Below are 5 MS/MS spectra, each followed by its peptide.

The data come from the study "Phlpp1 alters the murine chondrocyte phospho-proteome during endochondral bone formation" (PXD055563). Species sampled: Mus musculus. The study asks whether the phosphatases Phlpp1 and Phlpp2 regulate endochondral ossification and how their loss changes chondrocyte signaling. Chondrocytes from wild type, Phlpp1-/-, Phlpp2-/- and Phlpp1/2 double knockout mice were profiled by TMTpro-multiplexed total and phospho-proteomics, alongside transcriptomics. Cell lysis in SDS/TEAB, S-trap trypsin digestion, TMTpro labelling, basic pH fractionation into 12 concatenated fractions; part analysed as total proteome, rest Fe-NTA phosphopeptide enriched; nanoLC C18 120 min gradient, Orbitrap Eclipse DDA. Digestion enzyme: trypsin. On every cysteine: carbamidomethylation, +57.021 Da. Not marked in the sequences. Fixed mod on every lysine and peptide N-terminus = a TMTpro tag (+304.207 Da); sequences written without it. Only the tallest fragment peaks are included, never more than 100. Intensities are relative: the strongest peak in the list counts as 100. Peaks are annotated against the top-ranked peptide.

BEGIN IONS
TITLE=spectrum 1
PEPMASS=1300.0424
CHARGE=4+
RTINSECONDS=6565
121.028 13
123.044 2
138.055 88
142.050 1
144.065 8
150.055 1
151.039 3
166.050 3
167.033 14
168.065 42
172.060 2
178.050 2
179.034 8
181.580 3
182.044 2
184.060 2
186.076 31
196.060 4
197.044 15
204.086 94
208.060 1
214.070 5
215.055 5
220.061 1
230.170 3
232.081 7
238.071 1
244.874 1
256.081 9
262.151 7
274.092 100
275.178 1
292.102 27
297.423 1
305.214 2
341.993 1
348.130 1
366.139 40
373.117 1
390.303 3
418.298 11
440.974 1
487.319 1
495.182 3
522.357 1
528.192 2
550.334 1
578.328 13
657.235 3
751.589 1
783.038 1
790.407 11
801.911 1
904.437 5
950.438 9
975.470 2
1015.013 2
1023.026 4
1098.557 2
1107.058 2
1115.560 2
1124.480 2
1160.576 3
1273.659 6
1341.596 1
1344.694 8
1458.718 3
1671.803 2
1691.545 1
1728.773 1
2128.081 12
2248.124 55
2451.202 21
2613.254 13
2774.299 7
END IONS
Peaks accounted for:
* 262.15 = y2 +SR
* 418.30 = b1 +L
* 578.33 = b2 +C
* 790.41 = b4 +PD
* 950.44 = b5 +C
* 1160.58 = b7 +PL
* 1273.66 = b8 +L
* 1344.69 = b9 +A
* 390.30 = a1
* 550.33 = a2
* 138.06 = oxonium HexNAc fragment
* 144.07 = oxonium HexNAc fragment
* 168.07 = oxonium HexNAc-2H2O
* 186.08 = oxonium HexNAc-H2O
* 204.09 = oxonium HexNAc
* 274.09 = oxonium NeuAc-H2O
* 292.10 = oxonium NeuAc
* 366.14 = oxonium HexHexNAc
* 528.19 = oxonium Hex2HexNAc
* 657.24 = oxonium HexHexNAcNeuAc
* 1023.03 = Y0^2
* 2248.12 = Y1
* 2451.20 = Y2
* 2613.25 = Y3
* 373.12 = int(CPD)
* 305.21 = cleaved tag
Ranking:
* LCPDCPLLAPLN[Glycan:HexNAc5Hex6NeuAc4]DSR, probability 90%
Elemental formula: C201[13C]7H339N31[15N]2O114S2 | Calculated monoisotopic mass: 5196.1361 Da | Precursor error: +0.8 ppm | Matched intensity: 78% | Protein: Alpha-2-HS-glycoprotein (AHSG, P12763)

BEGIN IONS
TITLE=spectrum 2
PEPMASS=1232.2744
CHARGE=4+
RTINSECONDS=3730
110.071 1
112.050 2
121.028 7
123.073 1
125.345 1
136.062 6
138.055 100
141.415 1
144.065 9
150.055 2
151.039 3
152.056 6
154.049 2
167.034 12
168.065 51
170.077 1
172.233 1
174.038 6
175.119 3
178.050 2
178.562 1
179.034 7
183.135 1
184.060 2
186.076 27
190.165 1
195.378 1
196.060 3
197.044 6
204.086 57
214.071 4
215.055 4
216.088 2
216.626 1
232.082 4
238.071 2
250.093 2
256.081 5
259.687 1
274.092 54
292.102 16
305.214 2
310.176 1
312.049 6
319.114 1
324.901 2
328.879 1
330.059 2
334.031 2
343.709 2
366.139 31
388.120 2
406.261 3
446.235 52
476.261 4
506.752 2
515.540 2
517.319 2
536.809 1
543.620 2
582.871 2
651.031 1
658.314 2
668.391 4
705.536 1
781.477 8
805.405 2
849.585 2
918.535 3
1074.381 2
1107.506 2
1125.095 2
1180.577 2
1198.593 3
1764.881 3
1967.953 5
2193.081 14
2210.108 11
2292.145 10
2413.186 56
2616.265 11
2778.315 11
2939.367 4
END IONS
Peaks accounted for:
* 175.12 = y1 +R
* 446.24 = y4 +PSS
* 658.31 = y6 +PD
* 1107.51 = y10
* 406.26 = b1 +T
* 668.39 = b3 +VY
* 781.48 = b4 +L
* 918.54 = b5 +H
* 1764.88 = b13
* 138.06 = oxonium HexNAc fragment
* 144.07 = oxonium HexNAc fragment
* 168.07 = oxonium HexNAc-2H2O
* 186.08 = oxonium HexNAc-H2O
* 204.09 = oxonium HexNAc
* 274.09 = oxonium NeuAc-H2O
* 292.10 = oxonium NeuAc
* 366.14 = oxonium HexHexNAc
* 2210.11 = Y0
* 2413.19 = Y1
* 2616.27 = Y2
* 2778.32 = Y3
* 110.07 = H immonium
* 305.21 = cleaved tag
Ranking:
* TVYLHANQTGYPDPSSR with an N-glycan of about 2716 Da, composition not settled, probability 90%

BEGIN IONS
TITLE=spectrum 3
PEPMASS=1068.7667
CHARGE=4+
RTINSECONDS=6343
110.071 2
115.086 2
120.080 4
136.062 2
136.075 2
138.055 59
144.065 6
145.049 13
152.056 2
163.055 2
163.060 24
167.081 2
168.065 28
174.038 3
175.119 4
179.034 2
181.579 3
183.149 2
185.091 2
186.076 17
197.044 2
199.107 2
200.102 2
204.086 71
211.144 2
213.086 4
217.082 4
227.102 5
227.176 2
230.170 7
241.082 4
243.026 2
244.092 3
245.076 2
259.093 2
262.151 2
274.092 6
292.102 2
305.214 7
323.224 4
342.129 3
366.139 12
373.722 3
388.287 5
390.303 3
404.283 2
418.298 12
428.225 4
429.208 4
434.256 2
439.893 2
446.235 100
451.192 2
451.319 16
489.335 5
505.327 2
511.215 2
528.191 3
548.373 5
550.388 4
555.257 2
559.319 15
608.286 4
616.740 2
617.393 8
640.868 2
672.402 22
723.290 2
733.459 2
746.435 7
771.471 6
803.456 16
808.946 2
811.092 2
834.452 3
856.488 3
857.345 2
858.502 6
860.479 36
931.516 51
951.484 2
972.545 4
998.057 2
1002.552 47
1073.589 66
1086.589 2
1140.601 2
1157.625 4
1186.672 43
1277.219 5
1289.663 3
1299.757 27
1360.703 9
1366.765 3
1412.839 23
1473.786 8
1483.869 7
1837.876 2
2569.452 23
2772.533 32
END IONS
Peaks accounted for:
* 175.12 = y1 +R
* 262.15 = y2 +S
* 446.24 = y4 +PS
* 559.32 = y5 +I
* 672.40 = y6 +L
* 771.47 = y7 +V
* 858.50 = y8 +S
* 972.55 = y9 +N
* 1086.59 = y10 +N
* 1157.63 = y11 +A
* 418.30 = b1 +I
* 489.34 = b2 +A
* 617.39 = b3 +Q
* 746.44 = b4 +E
* 803.46 = b5 +G
* 860.48 = b6 +G
* 931.52 = b7 +A
* 1002.55 = b8 +A
* 1073.59 = b9 +A
* 1186.67 = b10 +L
* 1299.76 = b11 +L
* 1412.84 = b12 +I
* 1483.87 = b13 +A
* 428.23 = y4-H2O
* 429.21 = y4-NH3
* 1140.60 = y11-NH3
* 1366.77 = y13-NH3
* 390.30 = a1
* 138.06 = oxonium HexNAc fragment
* 144.07 = oxonium HexNAc fragment
* 168.07 = oxonium HexNAc-2H2O
* 186.08 = oxonium HexNAc-H2O
* 204.09 = oxonium HexNAc
* 366.14 = oxonium HexHexNAc
* 528.19 = oxonium Hex2HexNAc
* 2569.45 = Y0
* 2772.53 = Y1
* 167.08 = int(PS-H2O)
* 183.15 = int(IP-CO)
* 185.09 = int(PS)
* 200.10 = int(AQ)
* 211.14 = int(IP)
* 227.18 = int(LL)
* 244.09 = int(EGG)
* 305.21 = cleaved tag
Ranking:
* IAQEGGAAALLIANNSVLIPSSR, glycosylated (about 1703 Da of glycan, composition uncertain), probability 90%

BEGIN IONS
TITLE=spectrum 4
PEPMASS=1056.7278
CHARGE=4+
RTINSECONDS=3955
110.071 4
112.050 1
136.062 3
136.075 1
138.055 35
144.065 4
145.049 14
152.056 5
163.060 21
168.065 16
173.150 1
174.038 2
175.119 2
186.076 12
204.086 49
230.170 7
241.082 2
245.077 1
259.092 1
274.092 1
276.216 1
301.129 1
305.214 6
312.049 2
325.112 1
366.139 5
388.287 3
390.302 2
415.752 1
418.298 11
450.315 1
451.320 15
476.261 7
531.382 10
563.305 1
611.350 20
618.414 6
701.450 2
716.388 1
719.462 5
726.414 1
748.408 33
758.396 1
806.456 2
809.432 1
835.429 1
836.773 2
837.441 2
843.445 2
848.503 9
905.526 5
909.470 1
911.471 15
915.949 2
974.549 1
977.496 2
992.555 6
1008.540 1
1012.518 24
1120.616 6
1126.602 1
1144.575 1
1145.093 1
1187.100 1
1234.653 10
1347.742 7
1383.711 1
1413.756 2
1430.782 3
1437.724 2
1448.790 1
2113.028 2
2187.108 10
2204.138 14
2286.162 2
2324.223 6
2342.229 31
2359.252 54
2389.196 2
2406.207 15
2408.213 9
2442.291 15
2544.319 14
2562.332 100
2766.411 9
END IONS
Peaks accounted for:
* 451.32 = y1 +K
* 611.35 = y2 +C
* 748.41 = y3 +H
* 911.47 = y4 +Y
* 1012.52 = y5 +T
* 563.31 = y6^2 +I
* 418.30 = b1 +L
* 531.38 = b2 +L
* 618.41 = b3 +S
* 719.46 = b4 +T
* 848.50 = b5 +E
* 905.53 = b6 +G
* 992.56 = b7 +S
* 1120.62 = b8 +Q
* 1234.65 = b9 +N
* 1347.74 = b10 +I
* 1448.79 = b11 +T
* 701.45 = b4-H2O
* 974.55 = b7-H2O
* 1430.78 = b11-H2O
* 390.30 = a1
* 138.06 = oxonium HexNAc fragment
* 144.07 = oxonium HexNAc fragment
* 168.07 = oxonium HexNAc-2H2O
* 186.08 = oxonium HexNAc-H2O
* 204.09 = oxonium HexNAc
* 366.14 = oxonium HexHexNAc
* 2359.25 = Y0
* 2562.33 = Y1
* 301.13 = int(YH)
* 110.07 = H immonium
* 136.08 = Y immonium
* 305.21 = cleaved tag
Ranking:
* LLSTEGSQN[Glycan:HexNAc2Hex9]ITYHCK, probability 90%
Elemental formula: C160[13C]14H285N25[15N]4O87S | Calculated monoisotopic mass: 4222.8840 Da | Precursor error: -0.5 ppm | Matched intensity: 67% | Protein: Collagen alpha-1(II) chain (Col2a1, P28481)

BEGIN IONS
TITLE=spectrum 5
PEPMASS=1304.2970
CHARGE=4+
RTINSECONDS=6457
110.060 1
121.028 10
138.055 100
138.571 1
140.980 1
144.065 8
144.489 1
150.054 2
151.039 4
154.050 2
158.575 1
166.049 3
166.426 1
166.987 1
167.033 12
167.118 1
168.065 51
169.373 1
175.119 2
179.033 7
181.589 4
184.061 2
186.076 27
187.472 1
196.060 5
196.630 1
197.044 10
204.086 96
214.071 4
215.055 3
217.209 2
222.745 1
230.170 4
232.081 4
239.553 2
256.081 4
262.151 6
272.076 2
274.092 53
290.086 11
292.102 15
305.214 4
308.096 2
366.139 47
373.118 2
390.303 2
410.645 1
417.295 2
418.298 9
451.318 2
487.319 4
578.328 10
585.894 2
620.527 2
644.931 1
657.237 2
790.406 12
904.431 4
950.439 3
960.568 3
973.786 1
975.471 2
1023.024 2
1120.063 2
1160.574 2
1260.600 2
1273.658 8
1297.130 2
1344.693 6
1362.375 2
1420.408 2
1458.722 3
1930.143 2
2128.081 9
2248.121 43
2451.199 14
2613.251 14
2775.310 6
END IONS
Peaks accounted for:
* 175.12 = y1 +R
* 262.15 = y2 +S
* 418.30 = b1 +L
* 578.33 = b2 +C
* 790.41 = b4 +PD
* 950.44 = b5 +C
* 1160.57 = b7 +PL
* 1273.66 = b8 +L
* 1344.69 = b9 +A
* 390.30 = a1
* 138.06 = oxonium HexNAc fragment
* 144.07 = oxonium HexNAc fragment
* 168.07 = oxonium HexNAc-2H2O
* 186.08 = oxonium HexNAc-H2O
* 204.09 = oxonium HexNAc
* 274.09 = oxonium NeuAc-H2O
* 290.09 = oxonium NeuGc-H2O
* 292.10 = oxonium NeuAc
* 308.10 = oxonium NeuGc
* 366.14 = oxonium HexHexNAc
* 657.24 = oxonium HexHexNAcNeuAc
* 1023.02 = Y0^2
* 2248.12 = Y1
* 2451.20 = Y2
* 2613.25 = Y3
* 2775.31 = Y4
* 373.12 = int(CPD)
* 305.21 = cleaved tag
Ranking:
* LCPDCPLLAPLN[Glycan:HexNAc5Hex6NeuAc3NeuGc1]DSR isolated at M+1, probability 90%
Elemental formula: C201[13C]7H339N31[15N]2O115S2 | Calculated monoisotopic mass: 5212.1310 Da | Matched intensity: 79% | Protein: Alpha-2-HS-glycoprotein (AHSG, P12763)